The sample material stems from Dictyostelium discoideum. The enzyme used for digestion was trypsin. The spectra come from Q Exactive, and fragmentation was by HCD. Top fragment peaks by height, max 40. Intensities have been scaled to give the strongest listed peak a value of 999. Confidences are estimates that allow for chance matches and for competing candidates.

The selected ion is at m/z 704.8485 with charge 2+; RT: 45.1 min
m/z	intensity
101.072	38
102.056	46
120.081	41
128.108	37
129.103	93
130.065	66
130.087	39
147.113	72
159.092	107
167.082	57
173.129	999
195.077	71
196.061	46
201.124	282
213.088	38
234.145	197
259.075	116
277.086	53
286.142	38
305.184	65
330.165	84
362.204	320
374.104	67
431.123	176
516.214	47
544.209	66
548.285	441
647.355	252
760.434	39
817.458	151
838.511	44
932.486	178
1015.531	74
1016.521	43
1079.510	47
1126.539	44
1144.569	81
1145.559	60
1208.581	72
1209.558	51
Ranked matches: {"SIEM[+15.9949]DGLVWGASK": "99%"}
PTMs: oxidation on M4
Chemical formula: C61H97N15O21S
Matched intensity: 76%
Protein's organism: Dictyostelium discoideum
Precursor neutral mass: 1407.682 Da
Stretches of unproven order: S1-I2
Fragment assignments:
a2	173.129
y5	548.285
y4	362.204
b2	201.124
y6	647.355
y2	234.145
y9	932.486
y8	817.458
int. EM[+15.9949]-H2O	259.075
imm. W	159.092
y1-H2O	129.103
b3	330.165
y11-CH4SO	1144.569
y1	147.113
y3	305.184
int. EM[+15.9949]	277.086
y10	1079.510
imm. E	102.056
y7	760.434
y1-NH3	130.087
int. DGL	286.142